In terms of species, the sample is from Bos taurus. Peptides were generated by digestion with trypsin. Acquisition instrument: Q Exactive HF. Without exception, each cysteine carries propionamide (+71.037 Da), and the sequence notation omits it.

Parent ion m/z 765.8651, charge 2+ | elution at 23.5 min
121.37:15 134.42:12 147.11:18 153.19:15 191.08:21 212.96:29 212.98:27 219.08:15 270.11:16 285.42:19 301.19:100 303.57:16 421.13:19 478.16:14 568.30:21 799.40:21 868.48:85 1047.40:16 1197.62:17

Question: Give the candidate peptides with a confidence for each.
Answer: {"M[+15.9949]ADSGGQPQLTQPGK": 0.99}

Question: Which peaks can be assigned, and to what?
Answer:
147.11	y1
191.08	a2
219.08	b2
270.11	b3-CH4SO
301.19	y3
421.13	b4
478.16	b5
568.30	PQLTQ internal
868.48	y8
1197.62	y12

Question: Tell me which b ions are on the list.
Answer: b2, b4 and b5.

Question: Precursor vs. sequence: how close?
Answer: Theoretical m/z = 765.8645, thus error = +0.8 ppm.